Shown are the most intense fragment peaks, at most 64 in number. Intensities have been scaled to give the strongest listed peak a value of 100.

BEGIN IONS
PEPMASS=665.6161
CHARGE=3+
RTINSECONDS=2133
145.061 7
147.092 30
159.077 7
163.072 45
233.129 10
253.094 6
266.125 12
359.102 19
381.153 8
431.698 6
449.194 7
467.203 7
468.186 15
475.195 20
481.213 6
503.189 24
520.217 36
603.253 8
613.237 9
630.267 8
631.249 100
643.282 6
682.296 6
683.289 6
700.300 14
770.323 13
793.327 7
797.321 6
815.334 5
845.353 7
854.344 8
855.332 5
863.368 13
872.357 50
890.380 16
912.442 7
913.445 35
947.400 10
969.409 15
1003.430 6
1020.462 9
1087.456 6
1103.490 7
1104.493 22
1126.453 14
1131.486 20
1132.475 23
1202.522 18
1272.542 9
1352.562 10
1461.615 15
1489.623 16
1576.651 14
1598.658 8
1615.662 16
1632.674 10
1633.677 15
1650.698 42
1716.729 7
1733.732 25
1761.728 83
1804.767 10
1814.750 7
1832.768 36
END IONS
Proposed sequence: YSDHQPSGPYYGHSGQASG
Confidence: secure, 99%
Elemental formula: C86H115N25O31
Calculated mass: 1993.8191 Da
Mass error: +3.7 ppm
Bonds covered: 13 of 18
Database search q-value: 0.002
Taxon: Homo sapiens
Order not fixed by the main ion series: Y1-H4, P6-S7, S18-G19
Fragment matches: 145.061 is y2-H2O, 159.077 is internal AS, 163.072 is y2, 253.094 is internal DH, 266.125 is internal HQ, 381.153 is internal DHQ, 468.186 is internal SDHQ, 475.195 is a4, 481.213 is internal GPYY, 503.189 is b4, 603.253 is a5, 613.237 is b5-H2O, 631.249 is b5, 643.282 is y7, 682.296 is y8-H2O, 700.300 is y8, 797.321 is b7-H2O, 815.334 is b7, 845.353 is y9-H2O, 854.344 is b8-H2O, 855.332 is b8-NH3, 863.368 is y9, 872.357 is b8, 969.409 is b9, 1132.475 is b10, 1352.562 is b12, 1461.615 is a13, 1489.623 is b13, 1576.651 is b14, 1615.662 is b15-H2O, 1633.677 is b15, 1733.732 is a16, 1761.728 is b16, 1804.767 is a17, 1814.750 is b17-H2O, 1832.768 is b17

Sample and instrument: Sample: Homo sapiens. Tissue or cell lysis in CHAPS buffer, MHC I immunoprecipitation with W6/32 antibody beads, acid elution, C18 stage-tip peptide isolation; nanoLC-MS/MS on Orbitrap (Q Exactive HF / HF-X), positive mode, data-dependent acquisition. Sample conditions: extract: MHC class I immunoprecipitated peptides. Which protease was used? None; the peptides were measured undigested.